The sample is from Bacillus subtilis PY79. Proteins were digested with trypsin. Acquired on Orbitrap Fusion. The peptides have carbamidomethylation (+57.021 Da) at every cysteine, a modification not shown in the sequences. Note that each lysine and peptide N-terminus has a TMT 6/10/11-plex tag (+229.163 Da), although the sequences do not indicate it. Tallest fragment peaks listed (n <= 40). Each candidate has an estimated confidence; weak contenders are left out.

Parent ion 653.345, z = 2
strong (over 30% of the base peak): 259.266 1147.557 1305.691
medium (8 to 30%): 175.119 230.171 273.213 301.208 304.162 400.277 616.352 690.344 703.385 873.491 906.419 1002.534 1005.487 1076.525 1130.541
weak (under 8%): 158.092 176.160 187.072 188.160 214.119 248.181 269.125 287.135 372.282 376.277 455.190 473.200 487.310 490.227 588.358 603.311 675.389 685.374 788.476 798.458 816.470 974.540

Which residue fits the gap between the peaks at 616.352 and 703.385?
The interval measures 87.033 and matches serine (S), residue mass 87.032.

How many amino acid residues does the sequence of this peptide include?
Its length is 10 residues.

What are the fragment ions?
ion	m/z
y1 +R	175.119
y2 +E	304.162
y4 +GE	490.227
y5 +L	603.311
y6 +S	690.344
y8 +SE	906.419
y9 +V	1005.487
b1 +A	301.208
b2 +V	400.277
b3 +S	487.310
b4 +E	616.352
b5 +S	703.385
b6 +L	816.470
b7 +G	873.491
b8 +E	1002.534
y1-NH3	158.092
y2-NH3	287.135
y4-NH3	473.200
b5-H2O	685.374
b6-H2O	798.458
a1	273.213
a2	372.282
a4	588.358
a5	675.389
a6	788.476
a8	974.540
parent	1305.691
int(GE)	187.072
whole tag	230.171

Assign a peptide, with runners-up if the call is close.
  AVSESLGEER (near certain)

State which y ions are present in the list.
y1, y2, y4, y5, y6, y8 and y9.

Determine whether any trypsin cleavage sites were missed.
Zero.